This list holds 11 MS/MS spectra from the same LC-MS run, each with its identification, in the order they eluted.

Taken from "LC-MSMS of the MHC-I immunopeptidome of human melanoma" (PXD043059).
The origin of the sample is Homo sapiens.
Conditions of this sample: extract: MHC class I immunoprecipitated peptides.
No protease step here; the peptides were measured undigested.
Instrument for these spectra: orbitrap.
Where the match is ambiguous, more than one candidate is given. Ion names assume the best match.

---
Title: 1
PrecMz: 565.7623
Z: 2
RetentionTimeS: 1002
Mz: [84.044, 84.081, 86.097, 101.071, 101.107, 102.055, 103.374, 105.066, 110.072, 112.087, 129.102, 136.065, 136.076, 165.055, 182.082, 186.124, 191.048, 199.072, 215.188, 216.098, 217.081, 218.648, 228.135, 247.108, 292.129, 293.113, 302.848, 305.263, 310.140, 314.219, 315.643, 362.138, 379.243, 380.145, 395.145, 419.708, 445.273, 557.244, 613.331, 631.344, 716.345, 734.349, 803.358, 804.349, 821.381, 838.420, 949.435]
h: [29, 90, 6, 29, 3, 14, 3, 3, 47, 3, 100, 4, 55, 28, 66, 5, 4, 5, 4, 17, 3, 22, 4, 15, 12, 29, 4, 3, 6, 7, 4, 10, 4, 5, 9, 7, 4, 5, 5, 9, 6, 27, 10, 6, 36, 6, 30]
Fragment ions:
y1+ +Y	182.082
y2+ +Q	310.140
b2+ +KG	186.124
b3+ +K	314.219
b6+ +TSE	631.344
b7+ +C	734.349
b8+ +S	821.381
b9+ +Q	949.435
y2-H2O+	292.129
y2-NH3+	293.113
y3-NH3+	380.145
b6-H2O+	613.331
b7-H2O+	716.345
b8-NH3+	804.349
a1+	101.107
p-NH3++	557.244
E-H2O immonium	84.044
K-NH3 immonium	84.081
Q immonium	101.071
E immonium	102.055
Y immonium	136.076
Peptide call: KGKTSECSQY (prob. 99%)

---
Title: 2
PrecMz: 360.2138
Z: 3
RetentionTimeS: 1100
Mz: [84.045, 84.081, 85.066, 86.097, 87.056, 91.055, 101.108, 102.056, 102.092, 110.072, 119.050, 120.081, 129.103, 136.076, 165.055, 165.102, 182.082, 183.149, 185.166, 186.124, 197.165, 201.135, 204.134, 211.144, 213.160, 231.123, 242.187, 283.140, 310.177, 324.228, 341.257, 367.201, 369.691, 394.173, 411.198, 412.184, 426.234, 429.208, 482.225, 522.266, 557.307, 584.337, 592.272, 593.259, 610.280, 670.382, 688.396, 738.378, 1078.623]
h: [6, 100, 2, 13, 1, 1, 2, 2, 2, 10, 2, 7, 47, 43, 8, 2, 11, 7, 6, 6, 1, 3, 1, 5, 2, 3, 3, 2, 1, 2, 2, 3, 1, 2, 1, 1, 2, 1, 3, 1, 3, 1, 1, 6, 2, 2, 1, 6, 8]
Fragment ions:
y1+ +Y	182.082
y2+ +K	310.177
y3+ +G	367.201
y4+ +D	482.225
y5+ +Q	610.280
y6+ +K	738.378
y6++	369.691
y7++ +L	426.234
b3+ +KVL	341.257
y5-H2O+	592.272
y5-NH3+	593.259
b2-NH3+	211.144
b3-NH3+	324.228
a1+	101.108
p+	1078.623
internal KQDG	429.208
Q-NH3 immonium	84.045
K-NH3 immonium	84.081
L/I immonium	86.097
Y immonium	136.076
Peptide call: KVLKQDGKY (prob. 99%)

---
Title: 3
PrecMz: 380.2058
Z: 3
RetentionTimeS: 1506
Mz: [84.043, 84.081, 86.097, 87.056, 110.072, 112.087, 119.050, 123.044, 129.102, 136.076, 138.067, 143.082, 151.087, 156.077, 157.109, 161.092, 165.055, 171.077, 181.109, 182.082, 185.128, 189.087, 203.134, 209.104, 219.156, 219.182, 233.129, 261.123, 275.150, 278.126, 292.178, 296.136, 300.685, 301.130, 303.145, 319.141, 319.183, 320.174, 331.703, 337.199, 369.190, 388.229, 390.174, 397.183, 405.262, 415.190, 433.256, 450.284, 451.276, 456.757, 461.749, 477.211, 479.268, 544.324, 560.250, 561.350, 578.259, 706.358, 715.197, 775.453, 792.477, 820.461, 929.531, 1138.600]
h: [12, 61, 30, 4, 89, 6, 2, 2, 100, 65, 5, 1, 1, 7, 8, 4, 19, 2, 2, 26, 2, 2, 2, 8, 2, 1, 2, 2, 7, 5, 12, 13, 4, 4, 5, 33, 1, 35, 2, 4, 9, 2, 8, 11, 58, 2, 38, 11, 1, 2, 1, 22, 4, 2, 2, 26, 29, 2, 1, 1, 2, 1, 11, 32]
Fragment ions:
y1+ +Y	182.082
y2+ +H	319.141
y3+ +A	390.174
y4+ +S	477.211
y5+ +T	578.259
y6+ +K	706.358
b2+ +RY	320.174
b3+ +I	433.256
b4+ +K	561.350
b5++ +T	331.703
b7+ +SA	820.461
b8++ +H	479.268
y2-H2O+	301.130
y5-H2O+	560.250
b2-NH3+	303.145
b4-NH3+	544.324
a2+	292.178
a3+	405.262
a7+	792.477
p+	1138.600
internal TS-CO	161.092
internal TS-H2O	171.077
internal AH-CO	181.109
internal TS	189.087
internal AH	209.104
internal SAH-H2O	278.126
internal SAH	296.136
internal TSAH	397.183
K-NH3 immonium	84.081
L/I immonium	86.097
H immonium	110.072
R-NH3 immonium	112.087
Y immonium	136.076
Peptide call: RYIKTSAHY (prob. 99%)

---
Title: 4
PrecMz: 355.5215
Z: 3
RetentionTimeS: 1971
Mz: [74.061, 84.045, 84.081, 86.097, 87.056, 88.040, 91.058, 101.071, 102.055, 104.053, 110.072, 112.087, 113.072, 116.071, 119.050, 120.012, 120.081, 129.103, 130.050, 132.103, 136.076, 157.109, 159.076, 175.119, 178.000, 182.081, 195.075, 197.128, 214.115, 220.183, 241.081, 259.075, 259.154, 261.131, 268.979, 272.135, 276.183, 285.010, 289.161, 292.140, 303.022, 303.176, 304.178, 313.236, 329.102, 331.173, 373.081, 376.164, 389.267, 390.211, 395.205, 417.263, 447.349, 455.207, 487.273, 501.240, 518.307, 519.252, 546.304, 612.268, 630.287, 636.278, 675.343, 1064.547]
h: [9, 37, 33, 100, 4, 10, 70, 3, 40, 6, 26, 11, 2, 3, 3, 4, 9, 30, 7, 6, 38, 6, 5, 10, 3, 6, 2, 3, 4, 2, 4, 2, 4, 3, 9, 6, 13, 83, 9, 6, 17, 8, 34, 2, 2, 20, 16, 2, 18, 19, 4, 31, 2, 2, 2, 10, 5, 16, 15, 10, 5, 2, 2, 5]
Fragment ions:
y1+ +R	175.119
y2+ +N	289.161
y3+ +T	390.211
y4+ +E	519.252
b2+ +RF	304.178
b3+ +L	417.263
b4+ +E	546.304
b5+ +E	675.343
y1-H2O+	157.109
y2-NH3+	272.135
y4-H2O+	501.240
y5-H2O+	630.287
a2+	276.183
a3+	389.267
a4+	518.307
p+	1064.547
T immonium	74.061
E-H2O immonium	84.045
L/I immonium	86.097
N immonium	87.056
E immonium	102.055
R-NH3 immonium	112.087
F immonium	120.081
Peptide call: RFLEETNR (prob. 99%)

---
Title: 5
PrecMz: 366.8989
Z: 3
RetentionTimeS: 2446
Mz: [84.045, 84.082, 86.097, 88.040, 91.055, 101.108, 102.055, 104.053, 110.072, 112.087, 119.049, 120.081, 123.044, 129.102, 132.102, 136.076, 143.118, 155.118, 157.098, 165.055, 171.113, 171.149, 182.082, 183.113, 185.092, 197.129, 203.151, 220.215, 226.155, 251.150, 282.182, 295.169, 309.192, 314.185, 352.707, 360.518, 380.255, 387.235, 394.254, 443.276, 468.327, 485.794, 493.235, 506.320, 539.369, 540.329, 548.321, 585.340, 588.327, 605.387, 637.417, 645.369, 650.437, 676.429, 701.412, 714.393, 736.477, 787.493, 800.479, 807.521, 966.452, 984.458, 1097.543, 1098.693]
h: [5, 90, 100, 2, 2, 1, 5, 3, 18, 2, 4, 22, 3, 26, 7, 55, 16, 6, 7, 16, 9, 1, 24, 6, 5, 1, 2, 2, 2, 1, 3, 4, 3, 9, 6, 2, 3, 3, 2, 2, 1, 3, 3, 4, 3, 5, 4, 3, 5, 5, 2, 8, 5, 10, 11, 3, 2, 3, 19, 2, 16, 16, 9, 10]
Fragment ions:
y1+ +Y	182.082
y2+ +L	295.169
y4+ +RH	588.327
y5+ +I	701.412
y6+ +V	800.479
y8++ +AV	485.794
b2-NH3+	183.113
b3-NH3+	282.182
b6-NH3+	650.437
b7-NH3+	787.493
b7-NH3++	394.254
a1+	101.108
internal AV-CO	143.118
internal AV	171.113
internal HL	251.150
internal VVIR	468.327
internal VIRH	506.320
K-NH3 immonium	84.082
L/I immonium	86.097
H immonium	110.072
R-NH3 immonium	112.087
Y immonium	136.076
Peptide call: KAVVIRHLY (prob. 99%)

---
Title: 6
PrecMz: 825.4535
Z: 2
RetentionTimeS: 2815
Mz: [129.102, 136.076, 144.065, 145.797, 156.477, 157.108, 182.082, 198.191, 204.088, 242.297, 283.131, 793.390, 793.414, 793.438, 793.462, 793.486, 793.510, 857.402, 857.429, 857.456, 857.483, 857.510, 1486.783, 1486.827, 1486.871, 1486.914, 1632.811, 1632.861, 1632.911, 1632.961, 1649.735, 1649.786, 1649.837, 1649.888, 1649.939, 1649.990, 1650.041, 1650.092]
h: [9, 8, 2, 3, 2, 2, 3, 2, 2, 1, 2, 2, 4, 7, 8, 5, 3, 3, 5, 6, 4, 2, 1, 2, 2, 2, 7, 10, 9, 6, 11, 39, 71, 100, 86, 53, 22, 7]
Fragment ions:
y1+ +Y	182.082
y2+ +T	283.131
y6+	793.462
b7+	857.456
p+	1649.888
Y immonium	136.076
Peptide call: RLQKESDILQRTY (prob. 90%)

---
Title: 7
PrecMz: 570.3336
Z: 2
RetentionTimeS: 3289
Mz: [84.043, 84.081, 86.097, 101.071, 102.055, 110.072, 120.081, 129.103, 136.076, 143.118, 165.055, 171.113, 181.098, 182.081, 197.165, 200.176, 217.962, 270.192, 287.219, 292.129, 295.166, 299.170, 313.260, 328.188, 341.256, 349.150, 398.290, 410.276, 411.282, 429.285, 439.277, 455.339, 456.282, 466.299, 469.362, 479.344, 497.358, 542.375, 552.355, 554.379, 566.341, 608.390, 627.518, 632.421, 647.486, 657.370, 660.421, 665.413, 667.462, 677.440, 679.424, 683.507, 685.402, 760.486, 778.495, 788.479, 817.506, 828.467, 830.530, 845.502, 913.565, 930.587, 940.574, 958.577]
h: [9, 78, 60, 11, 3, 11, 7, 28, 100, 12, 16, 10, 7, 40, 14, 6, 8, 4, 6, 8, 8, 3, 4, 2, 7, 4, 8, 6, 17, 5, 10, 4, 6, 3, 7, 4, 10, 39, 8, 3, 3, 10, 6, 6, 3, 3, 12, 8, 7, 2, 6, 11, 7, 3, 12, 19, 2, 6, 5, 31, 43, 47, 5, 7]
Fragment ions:
y1+ +Y	182.081
y2+ +L	295.166
b2+ +RL	270.192
b3+ +K	398.290
b4+ +V	497.358
b5+ +Y	660.421
b6+ +Q	788.479
b7+ +G	845.502
b8+ +L	958.577
b4-H2O+	479.344
b7-NH3+	828.467
b8-H2O+	940.574
a4+	469.362
a5+	632.421
a6+	760.486
a7+	817.506
a8+	930.587
internal QGL	299.170
internal LKV	341.256
internal YQG	349.150
K-NH3 immonium	84.081
L/I immonium	86.097
Q immonium	101.071
Y immonium	136.076
Peptide call: RLKVYQGLY (prob. 99%)

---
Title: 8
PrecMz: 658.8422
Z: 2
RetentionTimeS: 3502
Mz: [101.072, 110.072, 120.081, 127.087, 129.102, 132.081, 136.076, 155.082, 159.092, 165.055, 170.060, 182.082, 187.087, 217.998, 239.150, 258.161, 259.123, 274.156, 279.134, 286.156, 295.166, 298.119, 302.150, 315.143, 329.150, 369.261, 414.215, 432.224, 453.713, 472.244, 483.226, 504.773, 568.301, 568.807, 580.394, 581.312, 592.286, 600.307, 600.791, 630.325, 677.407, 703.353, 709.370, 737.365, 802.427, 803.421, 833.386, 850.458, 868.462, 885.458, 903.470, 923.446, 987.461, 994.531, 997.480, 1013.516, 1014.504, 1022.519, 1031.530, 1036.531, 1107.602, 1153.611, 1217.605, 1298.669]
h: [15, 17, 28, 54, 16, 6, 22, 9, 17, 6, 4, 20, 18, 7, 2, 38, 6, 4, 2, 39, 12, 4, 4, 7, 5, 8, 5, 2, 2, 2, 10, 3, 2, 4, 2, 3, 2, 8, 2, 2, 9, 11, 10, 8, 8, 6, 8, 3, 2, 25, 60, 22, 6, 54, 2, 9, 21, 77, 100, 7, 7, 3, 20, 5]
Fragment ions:
y1+ +Y	182.082
y2+ +L	295.166
y3+ +H	432.224
y5+ +RD	703.353
y6+ +V	802.427
y7+ +T	903.470
y8+ +Q	1031.530
y9+ +W	1217.605
b2+ +VW	286.156
b3+ +Q	414.215
b7+	885.458
b8+ +H	1022.519
b9++ +L	568.301
y8-H2O+	1013.516
y8-NH3+	1014.504
y9-H2O++	600.307
y9-NH3++	600.791
a2+	258.161
internal WQ	315.143
Q immonium	101.072
H immonium	110.072
Y immonium	136.076
W immonium	159.092
Peptide call: VWQTVRDHLY (prob. 99%)

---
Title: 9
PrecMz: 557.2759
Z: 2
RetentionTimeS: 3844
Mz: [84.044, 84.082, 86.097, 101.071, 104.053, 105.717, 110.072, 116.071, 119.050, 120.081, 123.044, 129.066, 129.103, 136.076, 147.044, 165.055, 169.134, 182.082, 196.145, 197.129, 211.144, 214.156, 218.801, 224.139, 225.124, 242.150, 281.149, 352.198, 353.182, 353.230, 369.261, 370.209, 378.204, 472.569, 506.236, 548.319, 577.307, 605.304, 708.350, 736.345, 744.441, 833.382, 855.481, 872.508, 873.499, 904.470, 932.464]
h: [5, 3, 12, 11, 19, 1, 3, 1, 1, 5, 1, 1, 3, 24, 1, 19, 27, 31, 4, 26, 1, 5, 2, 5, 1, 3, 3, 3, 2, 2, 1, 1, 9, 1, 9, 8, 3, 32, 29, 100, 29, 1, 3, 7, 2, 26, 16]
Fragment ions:
y1+ +Y	182.082
y2+ +V	281.149
y3+ +P	378.204
b4+	506.236
b5+ +V	605.304
b6+ +M	736.345
b8+ +PV	932.464
a5+	577.307
a6+	708.350
a8+	904.470
internal PV-CO	169.134
internal PV	197.129
E-H2O immonium	84.044
M immonium	104.053
Y immonium	136.076
Peptide call: RYGEVMPVY (prob. 99%)

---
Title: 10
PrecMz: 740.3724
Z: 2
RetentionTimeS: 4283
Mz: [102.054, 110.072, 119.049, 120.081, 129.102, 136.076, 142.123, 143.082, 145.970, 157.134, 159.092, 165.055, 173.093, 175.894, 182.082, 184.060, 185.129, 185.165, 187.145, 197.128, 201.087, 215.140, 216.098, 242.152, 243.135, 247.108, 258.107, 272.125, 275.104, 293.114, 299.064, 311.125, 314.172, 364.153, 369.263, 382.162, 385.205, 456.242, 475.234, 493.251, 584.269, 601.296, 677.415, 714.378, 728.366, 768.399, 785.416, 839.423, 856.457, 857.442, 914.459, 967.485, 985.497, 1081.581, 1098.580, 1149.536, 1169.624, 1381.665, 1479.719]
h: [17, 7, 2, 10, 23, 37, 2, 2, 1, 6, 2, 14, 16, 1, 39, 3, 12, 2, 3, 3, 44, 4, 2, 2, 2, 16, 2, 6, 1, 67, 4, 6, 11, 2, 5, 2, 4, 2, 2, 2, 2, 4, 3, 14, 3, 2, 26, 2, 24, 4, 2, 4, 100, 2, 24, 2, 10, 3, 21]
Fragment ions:
y1+ +Y	182.082
y2+ +E	311.125
y3+ +A	382.162
b5+	601.296
b6+ +L	714.378
b7+ +A	785.416
b8+ +A	856.457
b9+ +E	985.497
b9++	493.251
b10+ +L	1098.580
b11+ +A	1169.624
y2-H2O+	293.114
y3-H2O+	364.153
b5-NH3+	584.269
b7-NH3+	768.399
b8-NH3+	839.423
b9-H2O+	967.485
internal AA	143.082
internal LA-CO	157.134
internal AE-CO	173.093
internal LA	185.129
internal AE	201.087
internal EL-CO	215.140
internal SQ	216.098
internal QL	242.152
internal EL	243.135
internal QE	258.107
internal AAE	272.125
internal AEL	314.172
E immonium	102.054
Y immonium	136.076
Peptide call: KSQEQLAAELAEY (prob. 99%)

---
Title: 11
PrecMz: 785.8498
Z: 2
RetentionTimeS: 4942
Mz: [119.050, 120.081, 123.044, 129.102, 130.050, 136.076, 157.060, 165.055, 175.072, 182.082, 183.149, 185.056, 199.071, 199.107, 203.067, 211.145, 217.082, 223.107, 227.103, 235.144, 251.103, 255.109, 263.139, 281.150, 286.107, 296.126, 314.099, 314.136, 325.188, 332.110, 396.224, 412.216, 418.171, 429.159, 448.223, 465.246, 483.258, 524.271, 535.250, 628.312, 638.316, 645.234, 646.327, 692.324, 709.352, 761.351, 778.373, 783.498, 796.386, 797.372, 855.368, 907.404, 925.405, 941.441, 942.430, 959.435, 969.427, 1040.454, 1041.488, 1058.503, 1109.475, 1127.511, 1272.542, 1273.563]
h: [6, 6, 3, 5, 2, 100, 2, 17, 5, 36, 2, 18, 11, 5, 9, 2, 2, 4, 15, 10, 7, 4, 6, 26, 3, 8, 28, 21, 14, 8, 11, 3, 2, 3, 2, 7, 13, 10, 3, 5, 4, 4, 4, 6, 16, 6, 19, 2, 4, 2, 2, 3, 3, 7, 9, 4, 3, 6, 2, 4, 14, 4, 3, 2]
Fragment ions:
y1+ +Y	182.082
y2+ +V	281.150
b2+ +DS	203.067
b3+ +E	332.110
b4+ +P	429.159
b6+ +ES	645.234
b8+ +PL	855.368
b9+ +N	969.427
b10+ +A	1040.454
y2-H2O+	263.139
b2-H2O+	185.056
b3-H2O+	314.099
b11-H2O+	1109.475
b12-H2O+	1272.542
a2+	175.072
internal PL-CO	183.149
internal SE-H2O	199.071
internal EP-CO	199.107
internal PL	211.145
internal SE	217.082
internal SY-CO	223.107
internal EP	227.103
internal SY	251.103
internal SEP-H2O	296.126
internal SEP	314.136
internal PLN	325.188
internal PLNA	396.224
internal SPLN	412.216
internal PLNAS	483.258
internal PESPL	524.271
internal PESPLN	638.316
Y immonium	136.076
Peptide call: DSEPESPLNASYVY (prob. 99%)